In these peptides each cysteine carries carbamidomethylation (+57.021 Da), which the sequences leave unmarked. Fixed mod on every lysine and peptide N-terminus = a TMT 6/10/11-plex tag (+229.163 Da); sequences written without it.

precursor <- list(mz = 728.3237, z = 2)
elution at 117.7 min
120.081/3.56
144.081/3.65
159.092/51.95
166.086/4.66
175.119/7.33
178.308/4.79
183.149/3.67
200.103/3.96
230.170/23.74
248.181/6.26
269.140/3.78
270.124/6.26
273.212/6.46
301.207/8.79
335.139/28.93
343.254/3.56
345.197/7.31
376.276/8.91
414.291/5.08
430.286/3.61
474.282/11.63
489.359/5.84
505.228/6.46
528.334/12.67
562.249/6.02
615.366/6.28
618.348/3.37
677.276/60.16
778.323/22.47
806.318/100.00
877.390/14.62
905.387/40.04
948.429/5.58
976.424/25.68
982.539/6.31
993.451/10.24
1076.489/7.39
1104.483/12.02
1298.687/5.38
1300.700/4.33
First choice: DCGDEVAQWF (confidence 0.99)
Modified residues: only the fixed ones
Chemical formula: C61[13C]4H91N14[15N]O21S
Explained intensity: 70%
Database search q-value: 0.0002
Source protein: Mitochondrial amidoxime reducing component 2 (Mtarc2, Q922Q1)
Organism: Mus musculus
Observed mass: 1454.633 Da
Fragment matches: y1 (166.09), b1 (345.20), b2 (505.23), b3 (562.25), b4 (677.28), b5 (806.32), b6 (905.39), b7 (976.42), b8 (1104.48), a5 (778.32), a6 (877.39), a7 (948.43), a8 (1076.49), int AQ (200.10), imm(F) (120.08), imm(W) (159.09), cleaved tag (230.17)

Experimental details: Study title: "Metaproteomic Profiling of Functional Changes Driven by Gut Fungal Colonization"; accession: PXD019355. Organism(s): Mus musculus. Experimental condition: material: jejunal tissue. Digest: trypsin. The instrument was Orbitrap Fusion Lumos, and the fragmentation method was HCD.